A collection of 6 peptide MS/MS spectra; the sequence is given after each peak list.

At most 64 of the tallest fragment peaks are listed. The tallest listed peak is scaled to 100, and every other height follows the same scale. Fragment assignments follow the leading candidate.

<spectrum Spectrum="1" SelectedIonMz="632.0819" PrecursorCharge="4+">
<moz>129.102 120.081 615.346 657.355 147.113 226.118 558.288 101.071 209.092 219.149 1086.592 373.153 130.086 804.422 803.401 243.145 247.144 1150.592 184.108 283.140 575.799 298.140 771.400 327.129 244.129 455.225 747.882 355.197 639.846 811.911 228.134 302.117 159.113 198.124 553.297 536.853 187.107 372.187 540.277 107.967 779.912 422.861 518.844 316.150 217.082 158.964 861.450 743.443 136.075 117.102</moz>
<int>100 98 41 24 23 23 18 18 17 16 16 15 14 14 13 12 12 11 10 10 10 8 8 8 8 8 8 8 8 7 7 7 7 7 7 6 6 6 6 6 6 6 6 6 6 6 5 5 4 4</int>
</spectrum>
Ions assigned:
147.11: y1 +K
615.35: y6
743.44: y7 +K
1150.59: y10 +PM(+15.99)Y
575.80: y10^2
639.85: y11^2 +K
747.88: y13^2 +TD
811.91: y14^2 +Q
861.45: y15^2 +V
243.15: b2 +NK
372.19: b3 +E
558.29: b5 +SV
657.36: b6 +V
804.42: b7 +F
129.10: y1-H2O
130.09: y1-NH3
1086.59: y10-CH4SO
779.91: y14-CH4SO^2
803.40: y14-NH3^2
226.12: b2-NH3
540.28: b5-H2O
159.11: internal SV-CO
187.11: internal SV
217.08: internal ES
219.15: internal VF-CO
228.13: internal VQ
244.13: internal DK
247.14: internal VF
283.14: internal PGQ
298.14: internal ESV-H2O
316.15: internal ESV
101.07: immonium Q
120.08: immonium F
136.08: immonium Y
Ranked matches: {"NKESVVFVQTDKPM(+15.99)YKPGQSVK": "99%"}
Theoretical neutral mass: 2524.2996 Da
Bond coverage: 12 of 21

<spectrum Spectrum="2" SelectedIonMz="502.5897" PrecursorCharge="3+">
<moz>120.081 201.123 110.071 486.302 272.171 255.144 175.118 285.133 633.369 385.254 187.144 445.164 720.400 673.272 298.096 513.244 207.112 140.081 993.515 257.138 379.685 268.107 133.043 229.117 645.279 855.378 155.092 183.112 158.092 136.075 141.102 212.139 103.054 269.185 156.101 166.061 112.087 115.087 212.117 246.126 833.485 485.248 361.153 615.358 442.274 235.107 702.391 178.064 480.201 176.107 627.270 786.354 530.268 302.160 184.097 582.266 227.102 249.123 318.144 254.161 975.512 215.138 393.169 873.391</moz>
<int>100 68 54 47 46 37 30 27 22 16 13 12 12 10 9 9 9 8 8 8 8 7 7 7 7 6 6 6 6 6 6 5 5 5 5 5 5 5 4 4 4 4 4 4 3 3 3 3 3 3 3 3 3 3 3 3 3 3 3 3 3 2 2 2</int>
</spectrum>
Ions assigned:
175.12: y1 +R
272.17: y2 +P
385.25: y3 +I
486.30: y4 +T
633.37: y5 +F
720.40: y6 +S
833.49: y7 +L
993.52: y8 +C(+57.02)
229.12: b2 +DL
513.24: b4 +FH
673.27: b5 +C(+57.02)
786.35: b6 +L
873.39: b7 +S
158.09: y1-NH3
254.16: y2-H2O
255.14: y2-NH3
615.36: y5-H2O
702.39: y6-H2O
975.51: y8-H2O
855.38: b7-H2O
201.12: a2
485.25: a4
645.28: a5
187.14: internal TI-CO
207.11: internal SF-CO
215.14: internal TI
235.11: internal SF
249.12: internal FT
257.14: internal FH-CO
285.13: internal FH
298.10: internal HC(+57.02)
361.15: internal C(+57.02)LS
445.16: internal FHC(+57.02)
110.07: immonium H
112.09: immonium R-NH3
120.08: immonium F
133.04: immonium C(cam)
Ranked matches: {"DLFHC(+57.02)LSFTIPR": "99%"}
Theoretical neutral mass: 1504.7497 Da
Bond coverage: 9 of 11

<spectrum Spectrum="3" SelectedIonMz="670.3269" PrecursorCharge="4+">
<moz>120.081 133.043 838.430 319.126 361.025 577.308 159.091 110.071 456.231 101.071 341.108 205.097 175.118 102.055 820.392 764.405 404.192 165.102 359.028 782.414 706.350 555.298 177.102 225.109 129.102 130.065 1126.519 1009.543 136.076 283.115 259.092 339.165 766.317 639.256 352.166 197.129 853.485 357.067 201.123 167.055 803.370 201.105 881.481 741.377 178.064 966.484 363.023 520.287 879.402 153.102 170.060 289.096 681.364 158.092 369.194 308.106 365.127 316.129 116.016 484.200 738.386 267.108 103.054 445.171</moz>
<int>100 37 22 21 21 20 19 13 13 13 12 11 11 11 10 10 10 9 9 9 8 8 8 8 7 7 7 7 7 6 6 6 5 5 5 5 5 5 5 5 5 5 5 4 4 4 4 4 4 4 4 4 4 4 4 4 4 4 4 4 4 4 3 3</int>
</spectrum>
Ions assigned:
175.12: y1 +R
369.19: y3 +GH
456.23: y4 +S
555.30: y5 +V
741.38: y6 +W
838.43: y7 +P
966.48: y8 +Q
1126.52: y9 +C(+57.02)
681.36: b6
782.41: b7 +T
881.48: b8 +V
1009.54: b9 +Q
158.09: y1-NH3
764.41: b7-H2O
102.06: a1
853.49: a8
445.17: internal WEE
101.07: immonium Q
110.07: immonium H
133.04: immonium C(cam)
159.09: immonium W
Ranked matches: {"EIRPNATVQWEEVC(+57.02)QPWVSGHR": "99%"}
Theoretical neutral mass: 2677.2820 Da
Bond coverage: 12 of 21

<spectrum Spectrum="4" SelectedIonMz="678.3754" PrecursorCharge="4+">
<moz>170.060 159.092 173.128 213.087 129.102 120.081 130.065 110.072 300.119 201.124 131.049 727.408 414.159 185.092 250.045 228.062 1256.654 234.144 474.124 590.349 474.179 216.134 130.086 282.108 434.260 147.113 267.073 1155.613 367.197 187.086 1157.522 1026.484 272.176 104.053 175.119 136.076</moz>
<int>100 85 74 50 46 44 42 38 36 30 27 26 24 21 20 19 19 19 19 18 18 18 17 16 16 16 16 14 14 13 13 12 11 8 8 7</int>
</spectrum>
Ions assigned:
147.11: y1 +K
234.14: y2 +S
434.26: y4 +SL
590.35: y6 +GV
727.41: y7 +H
1155.61: y10 +WEI
1256.65: y11 +T
216.13: b2 +SK
272.18: b5^2 +LLT
129.10: y1-H2O
130.09: y1-NH3
282.11: internal PDS-H2O
300.12: internal PDS
110.07: immonium H
159.09: immonium W
Ranked matches: {"SKLLTVWLPDSLTTWEIHGVSLSK": "90%"}
Theoretical neutral mass: 2709.4742 Da
Bond coverage: 9 of 23

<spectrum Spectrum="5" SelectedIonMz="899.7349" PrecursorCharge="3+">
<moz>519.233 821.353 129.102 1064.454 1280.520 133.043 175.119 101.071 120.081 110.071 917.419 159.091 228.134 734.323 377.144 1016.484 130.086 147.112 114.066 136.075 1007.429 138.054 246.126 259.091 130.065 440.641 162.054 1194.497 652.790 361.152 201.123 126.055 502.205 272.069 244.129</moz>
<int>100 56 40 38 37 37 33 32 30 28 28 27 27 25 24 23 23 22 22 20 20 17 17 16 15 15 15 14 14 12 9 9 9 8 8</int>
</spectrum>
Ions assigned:
175.12: y1 +R
519.23: y4 +PSC(+57.02)
734.32: y6 +SQ
821.35: y7 +S
1007.43: y8 +W
1064.45: y9 +G
1280.52: y11 +SE
917.42: b9
1016.48: b10 +V
652.79: b12^2 +QC(+57.02)
502.21: y4-NH3
201.12: internal LS
228.13: internal VQ
244.13: internal KD
259.09: internal EE
361.15: internal C(+57.02)LS
101.07: immonium Q
133.04: immonium C(cam)
159.09: immonium W
Ranked matches: {"TTGGKDEEVVQC(+57.02)LSEGWSSQPSC(+57.02)R": "90%"}
Theoretical neutral mass: 2696.1806 Da
Bond coverage: 10 of 23

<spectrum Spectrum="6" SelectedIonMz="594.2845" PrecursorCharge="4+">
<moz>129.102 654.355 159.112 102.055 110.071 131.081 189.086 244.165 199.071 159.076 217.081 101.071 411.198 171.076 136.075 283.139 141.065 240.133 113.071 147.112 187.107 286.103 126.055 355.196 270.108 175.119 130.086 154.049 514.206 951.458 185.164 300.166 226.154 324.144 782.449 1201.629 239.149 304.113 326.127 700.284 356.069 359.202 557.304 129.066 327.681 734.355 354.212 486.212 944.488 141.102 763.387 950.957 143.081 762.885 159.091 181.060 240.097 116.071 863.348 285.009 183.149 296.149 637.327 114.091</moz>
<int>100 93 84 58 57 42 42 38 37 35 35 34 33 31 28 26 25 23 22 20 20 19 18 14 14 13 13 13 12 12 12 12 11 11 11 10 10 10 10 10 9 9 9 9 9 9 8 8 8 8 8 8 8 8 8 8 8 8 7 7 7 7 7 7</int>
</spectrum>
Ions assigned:
147.11: y1 +K
244.17: y2 +P
557.30: y5 +GQQ
654.36: y6 +P
327.68: y6^2
782.45: y7 +K
1201.63: y10 +YQQ
762.89: y12^2 +HW
950.96: y16^2
159.08: b2 +AS
129.10: y1-H2O
130.09: y1-NH3
226.15: y2-H2O
354.21: y3-H2O
355.20: y3-NH3
637.33: y6-NH3
141.07: b2-H2O
270.11: b3-H2O
131.08: a2
283.14: internal PGQ
286.10: internal SES-H2O
304.11: internal SES
326.13: internal GMH
411.20: internal PGQQ
101.07: immonium Q
102.06: immonium E
110.07: immonium H
136.08: immonium Y
159.09: immonium W
763.39: y12^2 isotope
951.46: y16^2 isotope
Ranked matches: {"ASESVSTGMHWYQQKPGQQPK": "90%"}
Theoretical neutral mass: 2373.1172 Da
Bond coverage: 9 of 20

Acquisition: The sample material stems from Rattus norvegicus. Proteins were proteolysed with trypsin.